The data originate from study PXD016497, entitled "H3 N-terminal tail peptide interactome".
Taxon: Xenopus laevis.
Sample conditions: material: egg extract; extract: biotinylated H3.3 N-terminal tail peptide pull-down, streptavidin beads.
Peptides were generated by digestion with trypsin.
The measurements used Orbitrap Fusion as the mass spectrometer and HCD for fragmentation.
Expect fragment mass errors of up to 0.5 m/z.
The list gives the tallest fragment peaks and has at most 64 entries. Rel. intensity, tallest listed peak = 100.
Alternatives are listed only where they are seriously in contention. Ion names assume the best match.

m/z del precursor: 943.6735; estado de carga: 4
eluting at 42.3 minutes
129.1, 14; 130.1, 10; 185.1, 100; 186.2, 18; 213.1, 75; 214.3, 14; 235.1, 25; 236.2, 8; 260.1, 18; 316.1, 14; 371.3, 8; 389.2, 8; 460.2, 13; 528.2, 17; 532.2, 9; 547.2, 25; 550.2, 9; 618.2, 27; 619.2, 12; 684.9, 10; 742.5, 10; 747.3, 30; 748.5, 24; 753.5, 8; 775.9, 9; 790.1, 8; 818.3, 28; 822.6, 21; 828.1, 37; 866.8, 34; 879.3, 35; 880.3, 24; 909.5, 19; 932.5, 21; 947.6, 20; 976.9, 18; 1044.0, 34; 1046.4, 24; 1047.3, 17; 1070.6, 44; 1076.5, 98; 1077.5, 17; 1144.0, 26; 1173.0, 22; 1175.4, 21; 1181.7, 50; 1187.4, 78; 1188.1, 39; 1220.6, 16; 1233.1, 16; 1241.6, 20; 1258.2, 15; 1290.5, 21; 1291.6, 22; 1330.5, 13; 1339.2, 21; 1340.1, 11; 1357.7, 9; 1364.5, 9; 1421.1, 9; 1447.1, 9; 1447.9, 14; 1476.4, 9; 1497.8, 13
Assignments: 260.1 (y(2)) | 389.2 (y(3)) | 460.2 (y(4)) | 547.2 (y(5)) | 618.2 (y(6)) | 747.3 (y(7)) | 818.3 (y(8)) | 1046.4 (y(10)) | 1175.4 (y(11)) | 1290.5 (y(12)) | 1144.0 (y(20)^2) | 1339.2 (y(24)^2) | 1447.1 (y(26)^2) | 1044.0 (y(28)^3) | 1076.5 (y(29)^3) | 1187.4 (y(32)^3) | 213.1 (b(2)) | 879.3 (b(8)) | 1291.6 (b(12)) | 742.5 (b(20)^3) | 1241.6 (b(22)^2) | 828.1 (b(22)^3) | 909.5 (b(24)^3) | 1421.1 (b(25)^2) | 947.6 (b(25)^3) | 129.1 (y(1)-H2O) | 528.2 (b(5)-H2O) | 185.1 (a(2)) | 316.1 (a(3)) | 619.2 (y(6) isotope) | 880.3 (b(8) isotope) | 1047.3 (y(10) isotope)
Candidate sequences:
1. LVMTTPHVSEPVHGENEHDDEQDENNAEASAELK - 99%
PTMs: none
Calculated monoisotopic mass: 3770.6602 Da
Error: +1.2 ppm
Matched intensity: 63%
Neutral mass: 3770.665 Da